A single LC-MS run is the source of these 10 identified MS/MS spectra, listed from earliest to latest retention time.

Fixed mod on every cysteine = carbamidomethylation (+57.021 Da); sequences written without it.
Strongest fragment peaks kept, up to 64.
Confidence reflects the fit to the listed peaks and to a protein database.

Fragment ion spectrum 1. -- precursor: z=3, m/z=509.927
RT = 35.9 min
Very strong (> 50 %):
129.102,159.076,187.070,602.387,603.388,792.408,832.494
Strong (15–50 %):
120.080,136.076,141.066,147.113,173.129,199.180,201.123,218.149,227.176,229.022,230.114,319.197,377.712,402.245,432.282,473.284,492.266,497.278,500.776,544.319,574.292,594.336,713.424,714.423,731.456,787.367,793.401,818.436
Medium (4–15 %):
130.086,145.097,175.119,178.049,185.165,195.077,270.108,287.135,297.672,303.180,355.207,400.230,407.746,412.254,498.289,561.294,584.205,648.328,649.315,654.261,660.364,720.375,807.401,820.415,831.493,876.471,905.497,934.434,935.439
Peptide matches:
1) RQNSVSDFPPPAGR: 0.90
Modified residues: none
Formula: C65H102N22O21
Protein: Rab3 GTPase-activating protein catalytic subunit (RAB3GAP1, Q15042)
Species: Homo sapiens
Stretches of unproven order: R1-D7, A12-G13
Ion assignments:
y1 +R: 175.12
y3 +AG: 303.18
y4 +P: 400.23
y5 +P: 497.28
y6 +P: 594.34
y6 2+: 297.67
b7: 787.37
b8 +F: 934.43
imm(F): 120.08
b8 isotope: 935.44

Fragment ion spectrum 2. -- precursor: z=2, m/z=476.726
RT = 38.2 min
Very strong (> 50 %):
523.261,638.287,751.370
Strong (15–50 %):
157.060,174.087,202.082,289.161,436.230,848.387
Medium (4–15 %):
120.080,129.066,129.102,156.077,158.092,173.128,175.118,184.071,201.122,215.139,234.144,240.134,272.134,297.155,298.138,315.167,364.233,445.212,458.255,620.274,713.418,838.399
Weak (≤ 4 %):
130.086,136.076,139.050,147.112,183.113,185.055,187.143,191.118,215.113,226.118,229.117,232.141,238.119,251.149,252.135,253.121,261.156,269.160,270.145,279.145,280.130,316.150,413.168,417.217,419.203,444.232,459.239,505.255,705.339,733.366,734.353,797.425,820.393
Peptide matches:
1) NSLDSFGGR: 0.99
Modified residues: none
Formula: C39H61N13O15
Protein: DBIRD complex subunit ZNF326 (ZNF326, Q5BKZ1)
Species: Homo sapiens
Stretches of unproven order: none
Ion assignments:
y1 +R: 175.12
y2 +G: 232.14
y3 +G: 289.16
y4 +F: 436.23
y5 +S: 523.26
y6 +D: 638.29
y7 +L: 751.37
y8 +S: 838.40
b2 +NS: 202.08
b3 +L: 315.17
y1-NH3: 158.09
y2-NH3: 215.11
y3-NH3: 272.13
y4-NH3: 419.20
y5-H2O: 505.26
y6-H2O: 620.27
y7-H2O: 733.37
y8-H2O: 820.39
b2-H2O: 184.07
b2-NH3: 185.06
b3-H2O: 297.16
b3-NH3: 298.14
b4-NH3: 413.17
a2: 174.09
internal SL-CO: 173.13
internal SL-H2O: 183.11
internal SL: 201.12
internal LD: 229.12
internal SLD: 316.15
imm(F): 120.08

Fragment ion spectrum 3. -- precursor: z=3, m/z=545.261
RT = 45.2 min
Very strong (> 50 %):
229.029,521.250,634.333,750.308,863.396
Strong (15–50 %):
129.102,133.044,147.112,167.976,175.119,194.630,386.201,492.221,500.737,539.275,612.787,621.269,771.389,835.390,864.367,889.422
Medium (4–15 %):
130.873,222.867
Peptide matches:
1) RYGDEELHLCVSR: 0.99
Modified residues: only the fixed ones
Formula: C68H108N22O23S
Protein: Insulin receptor (INSR, P06213)
Species: Homo sapiens
Stretches of unproven order: R1-D4, C10-S12
Ion assignments:
y1 +R: 175.12
y4 +CVS: 521.25
y5 +L: 634.33
y6 +H: 771.39
y6 2+: 386.20
b4: 492.22
b5 +E: 621.27
b6 +E: 750.31
b7 +L: 863.40
b8 2+ +H: 500.74
imm(C(cam)): 133.04

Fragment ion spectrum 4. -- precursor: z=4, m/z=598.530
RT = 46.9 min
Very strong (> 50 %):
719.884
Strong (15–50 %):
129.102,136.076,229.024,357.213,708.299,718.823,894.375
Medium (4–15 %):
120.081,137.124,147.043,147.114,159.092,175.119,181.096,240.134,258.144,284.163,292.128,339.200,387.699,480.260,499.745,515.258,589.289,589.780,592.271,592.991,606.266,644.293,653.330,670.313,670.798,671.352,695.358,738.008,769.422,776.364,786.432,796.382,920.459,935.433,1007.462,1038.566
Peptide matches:
1) YQVAIHQDPPDECGKTEFTR: 0.90
Modified residues: only the fixed ones
Formula: C103H155N29O35S
Protein: Isoform ATE1-2 of Arginyl-tRNA--protein transferase 1 (ATE1, O95260-2)
Species: Homo sapiens
Stretches of unproven order: Y1-Q2, V3-I5, H6-D8, P10-E12, C13-K15, T16-T19
Ion assignments:
y1 +R: 175.12
y5: 653.33
y8 2+ +CGK: 499.75
y11 2+ +PDE: 670.31
y12 2+ +P: 718.82
y15 3+ +HQD: 606.27
b2 +YQ: 292.13
b6-NH3: 695.36
imm(F): 120.08
imm(Y): 136.08

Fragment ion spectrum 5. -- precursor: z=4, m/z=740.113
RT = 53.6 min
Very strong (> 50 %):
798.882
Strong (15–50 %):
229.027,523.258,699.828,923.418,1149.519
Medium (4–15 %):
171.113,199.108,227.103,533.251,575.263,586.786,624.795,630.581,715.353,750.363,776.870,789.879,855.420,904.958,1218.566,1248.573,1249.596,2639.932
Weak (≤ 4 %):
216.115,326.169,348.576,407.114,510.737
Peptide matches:
1) RPPGDPSTDPEVLPTPEGPESETSRGPR: 0.90
Modified residues: none
Formula: C124H197N37O47
Protein: Kinase non-catalytic C-lobe domain-containing protein 1 (KNDC1, Q76NI1)
Species: Homo sapiens
Stretches of unproven order: R1-D5, P6-D9, P16-E17, G18-R28
Ion assignments:
y11 2+: 586.79
y13 2+ +PE: 699.83
y14 2+ +T: 750.36
y15 2+ +P: 798.88
y16 2+ +L: 855.42
y17 2+ +V: 904.96
b5: 523.26
b9: 923.42
b10 2+ +P: 510.74
b11 +E: 1149.52
b11 2+: 575.26
b12 +V: 1248.57
b12 2+: 624.80
y15-H2O 2+: 789.88
internal PT-CO: 171.11
internal PT: 199.11
internal PE: 227.10
internal PEV: 326.17

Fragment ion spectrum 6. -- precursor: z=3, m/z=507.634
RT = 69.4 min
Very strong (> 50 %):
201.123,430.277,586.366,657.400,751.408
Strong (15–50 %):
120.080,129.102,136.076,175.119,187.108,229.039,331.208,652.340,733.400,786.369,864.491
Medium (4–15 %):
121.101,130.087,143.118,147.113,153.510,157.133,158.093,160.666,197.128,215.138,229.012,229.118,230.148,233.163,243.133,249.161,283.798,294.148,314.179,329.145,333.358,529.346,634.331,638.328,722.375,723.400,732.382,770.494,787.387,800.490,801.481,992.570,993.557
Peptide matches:
1) IGIHSGSVLAGVVGVR: 0.99
Modified residues: none
Formula: C67H117N21O19
Protein: Guanylate cyclase soluble subunit alpha-2 (GUCY1A2, P33402)
Species: Homo sapiens
Stretches of unproven order: I1-S7, G14-V15
Ion assignments:
y1 +R: 175.12
y3 +GV: 331.21
y4 +V: 430.28
y5 +V: 529.35
y6 +G: 586.37
y7 +A: 657.40
y8 +L: 770.49
b7: 652.34
b8 +V: 751.41
b9 +L: 864.49
y1-NH3: 158.09
y3-NH3: 314.18
b7-H2O: 634.33
b8-H2O: 733.40
a2: 143.12
internal SV: 187.11

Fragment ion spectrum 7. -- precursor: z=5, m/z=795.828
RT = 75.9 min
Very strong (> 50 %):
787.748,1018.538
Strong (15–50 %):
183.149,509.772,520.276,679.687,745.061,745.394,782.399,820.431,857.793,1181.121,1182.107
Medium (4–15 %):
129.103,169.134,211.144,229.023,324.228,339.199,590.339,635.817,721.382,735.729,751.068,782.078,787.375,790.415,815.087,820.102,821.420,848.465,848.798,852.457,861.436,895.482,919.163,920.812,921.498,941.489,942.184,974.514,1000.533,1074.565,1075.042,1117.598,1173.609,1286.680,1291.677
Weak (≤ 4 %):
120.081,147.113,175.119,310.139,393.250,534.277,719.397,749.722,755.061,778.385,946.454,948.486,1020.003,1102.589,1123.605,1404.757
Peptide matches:
1) VDTVSEKPREEPVLKEEAPVQPILSSVPTTEVSTGVK: 0.90
Modified residues: none
Formula: C174H292N44O61
Protein: Histone-lysine N-methyltransferase NSD3 (NSD3, Q9BZ95)
Species: Homo sapiens
Stretches of unproven order: V1-E11, P12-L14, K15-A18, P19-V20, E31-V36
Ion assignments:
y1 +K: 147.11
y7: 719.40
y8 +T: 820.43
y9 +T: 921.50
y10 +P: 1018.54
y10 2+: 509.77
y11 +V: 1117.60
y13 +SS: 1291.68
y14 +L: 1404.76
b11 2+: 635.82
b14 2+ +PVL: 790.42
b18 3+: 679.69
b20 3+ +PV: 745.06
b21 2+ +Q: 1181.12
b21 3+: 787.75
b22 3+ +P: 820.10
b23 3+ +I: 857.79
b24 3+ +L: 895.48
y1-H2O: 129.10
y10-H2O: 1000.53
b17-H2O 2+: 974.51
internal PI-CO: 183.15
internal PI: 211.14
internal PIL: 324.23
b20 3+ isotope: 745.39

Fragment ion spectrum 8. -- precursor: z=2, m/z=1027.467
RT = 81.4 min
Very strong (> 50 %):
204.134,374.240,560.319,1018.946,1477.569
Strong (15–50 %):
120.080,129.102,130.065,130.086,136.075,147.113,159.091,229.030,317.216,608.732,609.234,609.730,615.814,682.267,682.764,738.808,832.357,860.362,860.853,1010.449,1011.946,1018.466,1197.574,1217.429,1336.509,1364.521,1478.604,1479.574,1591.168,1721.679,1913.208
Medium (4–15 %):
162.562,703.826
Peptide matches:
1) QPTFCSHCTDFIWGIGK: 0.90
Modified residues: only the fixed ones
Formula: C92H132N24O26S2
Protein: Protein kinase C gamma type (PRKCG, P05129)
Species: Homo sapiens
Stretches of unproven order: Q1-I12
Ion assignments:
y1 +K: 147.11
y2 +G: 204.13
y3 +I: 317.22
y4 +G: 374.24
y5 +W: 560.32
y1-H2O: 129.10
y1-NH3: 130.09
b10-NH3: 1217.43
b10-H2O 2+: 608.73
b11-H2O 2+: 682.27
b12-H2O 2+: 738.81
b14-H2O 2+: 860.36
b14-NH3 2+: 860.85
prec-H2O 2+: 1018.47
prec-NH3 2+: 1018.95
imm(F): 120.08
imm(W): 159.09
b10-H2O 2+ isotope: 609.23
b11-H2O 2+ isotope: 682.76

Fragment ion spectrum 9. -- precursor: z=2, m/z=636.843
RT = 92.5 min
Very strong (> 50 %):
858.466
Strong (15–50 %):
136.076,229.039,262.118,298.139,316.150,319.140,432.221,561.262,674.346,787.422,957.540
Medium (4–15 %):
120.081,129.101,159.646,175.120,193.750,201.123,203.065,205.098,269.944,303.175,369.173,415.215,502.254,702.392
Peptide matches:
1) DSLVALLEEQR: 0.99
Modified residues: none
Formula: C54H93N15O20
Protein: [F-actin]-monooxygenase MICAL3 (MICAL3, Q7RTP6)
Species: Homo sapiens
Stretches of unproven order: D1-S2
Ion assignments:
y1 +R: 175.12
y2 +Q: 303.18
y3 +E: 432.22
y4 +E: 561.26
y5 +L: 674.35
y6 +L: 787.42
y7 +A: 858.47
y8 +V: 957.54
b2 +DS: 203.07
b3 +L: 316.15
b4 +V: 415.22
b3-H2O: 298.14
internal SL: 201.12

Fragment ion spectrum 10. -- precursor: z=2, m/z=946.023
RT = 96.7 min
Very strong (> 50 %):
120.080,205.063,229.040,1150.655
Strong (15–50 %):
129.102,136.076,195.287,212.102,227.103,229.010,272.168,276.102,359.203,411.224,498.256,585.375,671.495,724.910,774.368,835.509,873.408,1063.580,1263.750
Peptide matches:
1) LDVDGQIDSIHLLLSPR: 0.90
Modified residues: none
Formula: C83H139N23O27
Protein: Autophagy-related protein 2 homolog B (ATG2B, Q96BY7)
Species: Homo sapiens
Stretches of unproven order: L1-D4, G5-Q6, D8-I10, H11-L12, P16-R17
Ion assignments:
y2 +PR: 272.17
y3 +S: 359.20
y5 +LL: 585.38
y7 +HL: 835.51
y10 +DSI: 1150.66
y11 +I: 1263.75
y13 2+ +GQ: 724.91

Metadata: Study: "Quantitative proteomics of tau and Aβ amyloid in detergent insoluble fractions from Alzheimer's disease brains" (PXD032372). This sample is of Homo sapiens origin. Sample details: material: frontal cortex; clinical group: Alzheimer's disease. Proteins were digested with trypsin. Which instrument and fragmentation? Orbitrap Eclipse and HCD.